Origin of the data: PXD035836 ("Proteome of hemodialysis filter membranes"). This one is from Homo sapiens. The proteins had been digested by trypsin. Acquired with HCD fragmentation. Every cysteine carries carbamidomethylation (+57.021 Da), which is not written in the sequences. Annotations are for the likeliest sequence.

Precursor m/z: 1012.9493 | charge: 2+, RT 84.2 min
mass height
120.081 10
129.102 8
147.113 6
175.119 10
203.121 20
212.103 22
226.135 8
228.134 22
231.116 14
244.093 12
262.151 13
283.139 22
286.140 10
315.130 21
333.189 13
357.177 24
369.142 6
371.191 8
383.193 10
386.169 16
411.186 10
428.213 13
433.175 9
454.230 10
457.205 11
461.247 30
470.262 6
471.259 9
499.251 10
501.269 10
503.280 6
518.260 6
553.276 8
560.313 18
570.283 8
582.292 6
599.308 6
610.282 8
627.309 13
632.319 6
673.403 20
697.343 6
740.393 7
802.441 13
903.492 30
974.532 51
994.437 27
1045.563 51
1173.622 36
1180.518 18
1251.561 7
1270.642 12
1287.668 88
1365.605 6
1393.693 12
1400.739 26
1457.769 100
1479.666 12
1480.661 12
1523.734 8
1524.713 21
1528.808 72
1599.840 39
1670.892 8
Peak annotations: none
Peptide: unassigned
Observed mass: 2023.884 Da